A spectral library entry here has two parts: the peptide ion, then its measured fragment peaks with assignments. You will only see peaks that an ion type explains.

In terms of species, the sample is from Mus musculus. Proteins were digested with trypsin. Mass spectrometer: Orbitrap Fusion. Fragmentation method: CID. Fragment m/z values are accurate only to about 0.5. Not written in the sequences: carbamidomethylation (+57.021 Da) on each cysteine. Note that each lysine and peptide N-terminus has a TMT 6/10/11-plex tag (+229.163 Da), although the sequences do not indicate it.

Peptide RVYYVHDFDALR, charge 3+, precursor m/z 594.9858
175.18 134 y1
359.28 617 y3
406.31 195 b4^2
437.42 178 y7^2
524.48 325 b6^2
582.00 999 b7^2
621.53 662 y5
712.97 701 b9^2
718.43 62 y6-H2O
736.46 395 y6
737.32 95 y6 13C
748.41 296 b10^2
804.83 452 b11^2
873.46 363 y7
910.67 257 b5
Certainty: 99%

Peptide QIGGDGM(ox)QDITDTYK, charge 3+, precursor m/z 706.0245
359.35 68 y1-NH3
376.36 999 y1
377.48 161 y1 13C
471.40 90 b2
539.49 563 y2
540.47 175 y2 13C
542.94 47 y7^2
574.42 255 b9^2
631.01 128 b10^2
640.61 149 y3
641.46 66 y3 13C
681.59 296 b11^2
737.51 189 y4-H2O
755.58 192 y4
756.49 33 y4 13C
838.56 280 y5-H2O
856.57 351 y5
857.60 219 y5 13C
871.10 168 b14^2 or y14-H2O^2
904.49 110 b7
905.65 63 b7 13C
1032.66 67 b8
1147.60 159 b9
1148.71 92 b9 13C
1260.74 118 b10
1261.81 98 b10 13C
Certainty: 99%